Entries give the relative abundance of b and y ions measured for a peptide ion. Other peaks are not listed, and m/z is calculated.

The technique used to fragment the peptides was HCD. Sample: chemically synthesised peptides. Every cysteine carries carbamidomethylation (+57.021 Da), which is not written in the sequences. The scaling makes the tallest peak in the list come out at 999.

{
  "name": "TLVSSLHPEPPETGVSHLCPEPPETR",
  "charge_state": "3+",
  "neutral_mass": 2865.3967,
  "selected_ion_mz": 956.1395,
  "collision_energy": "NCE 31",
  "ms2": [[175.119, 61, "y1"], [215.139, 122, "b2"], [276.167, 163, "y2"], [314.207, 41, "b3"], [599.315, 428, "y5"], [601.356, 41, "b6"], [618.296, 41, "y10^2+"], [738.414, 285, "b7"], [790.380, 41, "y14^2+"], [825.410, 510, "y7"], [884.947, 143, "b17^2+"], [903.428, 41, "y16^2+"], [941.489, 122, "b18^2+"], [951.954, 999, "y17^2+"], [964.510, 102, "b9"], [985.441, 428, "y8"], [1021.504, 122, "b19^2+"], [1065.002, 326, "y19^2+"], [1098.525, 224, "y9"], [1133.531, 41, "y20^2+"], [1134.552, 122, "b21^2+"], [1235.584, 41, "y10"], [1544.796, 41, "b15"], [1631.828, 41, "b16"], [1805.849, 41, "y16"]]
}

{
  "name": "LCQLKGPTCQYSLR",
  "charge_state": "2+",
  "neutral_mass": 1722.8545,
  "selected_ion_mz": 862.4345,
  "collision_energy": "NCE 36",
  "ms2": [[175.119, 120, "y1"], [274.122, 350, "b2"], [288.203, 10, "y2"], [375.235, 50, "y3"], [402.181, 380, "b3"], [515.265, 40, "b4"], [538.298, 30, "y4"], [541.258, 20, "y9^2+"], [605.306, 90, "y10^2+"], [666.357, 40, "y5"], [700.381, 20, "b6"], [805.893, 40, "y13^2+"], [826.388, 40, "y6"], [927.435, 40, "y7"], [1024.488, 320, "y8"], [1081.510, 999, "y9"], [1209.604, 360, "y10"], [1322.688, 150, "y11"], [1450.747, 20, "y12"]]
}

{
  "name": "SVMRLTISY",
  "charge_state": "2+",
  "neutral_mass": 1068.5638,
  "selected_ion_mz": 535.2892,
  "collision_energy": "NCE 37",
  "ms2": [[182.081, 999, "y1"], [187.108, 160, "b2"], [269.113, 549, "y2"], [318.148, 10, "b3"], [344.694, 20, "b6^2+"], [401.236, 10, "b7^2+"], [474.249, 160, "b4"], [587.333, 80, "b5"], [688.381, 450, "b6"], [752.430, 40, "y6"], [801.465, 210, "b7"], [883.471, 230, "y7"], [888.497, 110, "b8"]]
}

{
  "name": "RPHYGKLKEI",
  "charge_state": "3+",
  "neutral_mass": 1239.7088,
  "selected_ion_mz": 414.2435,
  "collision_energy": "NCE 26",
  "ms2": [[132.102, 180, "y1"], [196.114, 140, "b3^2+"], [254.161, 999, "b2"], [261.145, 30, "y2"], [277.645, 100, "b4^2+"], [306.156, 50, "b5^2+"], [315.713, 20, "y5^2+"], [344.224, 30, "y6^2+"], [370.204, 110, "b6^2+"], [389.239, 90, "y3"], [391.220, 529, "b3"], [425.755, 250, "y7^2+"], [426.746, 70, "b7^2+"], [490.793, 320, "b8^2+"], [494.285, 639, "y8^2+"], [502.324, 60, "y4"], [542.811, 40, "y9^2+"], [554.283, 40, "b4"], [555.314, 260, "b9^2+"], [611.305, 50, "b5"], [630.419, 60, "y5"], [687.440, 220, "y6"], [739.400, 80, "b6"], [850.503, 130, "y7"], [852.484, 140, "b7"]]
}

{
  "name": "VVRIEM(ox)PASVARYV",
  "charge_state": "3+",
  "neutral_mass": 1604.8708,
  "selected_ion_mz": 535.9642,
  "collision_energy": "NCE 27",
  "ms2": [[118.086, 10, "y1"], [199.144, 30, "b2"], [299.190, 30, "b5^2+"], [304.182, 20, "y5^2+"], [355.245, 20, "b3"], [372.707, 659, "b6^2+"], [421.234, 170, "b7^2+"], [431.743, 200, "y8^2+"], [437.251, 20, "y3"], [456.752, 130, "b8^2+"], [468.329, 10, "b4"], [500.268, 70, "b9^2+"], [505.260, 20, "y9^2+"], [508.288, 190, "y4"], [597.372, 170, "b5"], [607.356, 180, "y5"], [694.388, 999, "y6"], [704.374, 60, "y12^2+"], [744.407, 569, "b6"], [744.903, 20, "b13^2+"], [753.909, 30, "y13^2+"], [765.425, 80, "y7"], [862.478, 210, "y8"], [912.497, 30, "b8"]]
}

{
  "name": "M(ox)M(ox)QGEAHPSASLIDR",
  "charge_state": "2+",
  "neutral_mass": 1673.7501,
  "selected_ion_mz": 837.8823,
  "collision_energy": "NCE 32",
  "ms2": [[175.119, 180, "y1"], [290.146, 40, "y2"], [295.078, 100, "b2"], [403.230, 40, "y3"], [423.137, 20, "b3"], [498.267, 30, "y9^2+"], [516.314, 20, "y4"], [533.786, 10, "y10^2+"], [603.346, 60, "y5"], [609.201, 30, "b5"], [626.818, 30, "y12^2+"], [674.383, 30, "y6"], [680.238, 50, "b6"], [690.847, 60, "y13^2+"], [761.415, 100, "y7"], [817.297, 120, "b7"], [858.468, 999, "y8"], [995.527, 240, "y9"], [1066.564, 150, "y10"], [1195.607, 40, "y11"], [1252.628, 120, "y12"], [1380.687, 60, "y13"], [1500.646, 10, "b14"]]
}

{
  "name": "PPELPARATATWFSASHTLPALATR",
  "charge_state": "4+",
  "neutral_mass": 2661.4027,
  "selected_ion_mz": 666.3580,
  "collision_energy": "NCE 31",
  "ms2": [[175.119, 100, "y1"], [195.113, 20, "b2"], [314.692, 80, "y6^2+"], [324.155, 20, "b3"], [347.204, 30, "y3"], [437.239, 50, "b4"], [460.288, 30, "y4"], [490.288, 70, "y9^2+"], [531.325, 50, "y5"], [533.804, 30, "y10^2+"], [534.292, 10, "b5"], [553.304, 40, "b11^2+"], [607.641, 110, "b17^3+"], [612.838, 40, "y12^2+"], [628.378, 999, "y6"], [641.323, 250, "b18^3+"], [646.343, 90, "b12^2+"], [679.018, 50, "b19^3+"], [686.373, 30, "y13^2+"], [710.380, 20, "y20^3+"], [711.369, 20, "b20^3+"], [719.878, 60, "b13^2+"], [741.462, 250, "y7"], [742.731, 100, "y21^3+"], [763.394, 80, "b14^2+"], [779.412, 40, "y14^2+"], [780.425, 140, "y22^3+"], [798.912, 60, "b15^2+"], [823.440, 80, "y23^3+"], [829.936, 20, "y15^2+"], [832.468, 20, "b8"], [855.791, 240, "y24^3+"], [865.455, 20, "y16^2+"], [951.497, 40, "y18^2+"], [979.568, 50, "y9"], [1018.023, 30, "b19^2+"], [1066.600, 30, "y10"], [1137.637, 20, "y11"], [1158.610, 30, "b22^2+"], [1224.670, 20, "y12"]]
}